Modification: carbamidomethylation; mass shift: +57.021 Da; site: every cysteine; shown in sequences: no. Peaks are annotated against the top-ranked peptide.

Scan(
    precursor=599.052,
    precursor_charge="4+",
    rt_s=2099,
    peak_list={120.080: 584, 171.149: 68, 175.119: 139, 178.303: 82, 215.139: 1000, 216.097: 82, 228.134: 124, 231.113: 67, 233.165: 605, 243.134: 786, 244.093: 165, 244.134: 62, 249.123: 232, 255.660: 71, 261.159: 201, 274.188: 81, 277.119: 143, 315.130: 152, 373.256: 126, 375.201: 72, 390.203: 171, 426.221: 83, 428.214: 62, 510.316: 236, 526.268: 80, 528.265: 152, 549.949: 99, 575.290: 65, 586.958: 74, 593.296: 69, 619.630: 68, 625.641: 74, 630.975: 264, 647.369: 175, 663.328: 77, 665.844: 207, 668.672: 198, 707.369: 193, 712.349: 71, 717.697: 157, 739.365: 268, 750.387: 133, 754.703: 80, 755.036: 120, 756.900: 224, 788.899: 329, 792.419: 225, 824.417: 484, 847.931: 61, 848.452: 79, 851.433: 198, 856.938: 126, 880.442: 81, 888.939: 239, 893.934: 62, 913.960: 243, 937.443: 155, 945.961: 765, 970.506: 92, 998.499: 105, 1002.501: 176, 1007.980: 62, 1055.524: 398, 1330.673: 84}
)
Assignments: 175.119 y1 +R, 274.188 y2 +V, 373.256 y3 +V, 510.316 y4 +H, 255.660 y4++, 647.369 y5 +H, 1055.524 y8 +FTC, 528.265 y8++, 243.134 b2 +IE, 390.203 b3 +F, 739.365 b19+++, 215.139 a2, 315.130 int NEA, 375.201 int FLN, 428.214 int LNEA, 120.080 imm F
Likeliest peptide: IEFLNEASVM(ox)KGFTCHHVVR as its M+3 isotope
Confidence: 0.90
Alternative assignments: none found
Modified residues: oxidation on M10
Monoisotopic mass: 2389.1671 Da
Species: Homo sapiens
Measured neutral mass: 2392.179 Da (M+3 peak)

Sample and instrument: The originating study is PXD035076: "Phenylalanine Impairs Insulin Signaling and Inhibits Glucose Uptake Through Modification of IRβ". The biological material was derived from Homo sapiens. FLAG-tagged insulin receptor expressed in HepG2 cells, anti-FLAG magnetic bead pulldown, on-bead trypsin digestion; data-dependent LC-MS/MS on Orbitrap Fusion Lumos with HCD, compared against synthetic standard peptides. Sample conditions: strain: HepG2; material: cells; genotype: ectopic expression of FLAG-tagged insulin receptor; extract: anti-FLAG immunoprecipitate of insulin receptor, on-bead trypsin digest. Cleavage enzyme: trypsin. Tandem mass spectra were obtained on Orbitrap Fusion Lumos by means of HCD fragmentation.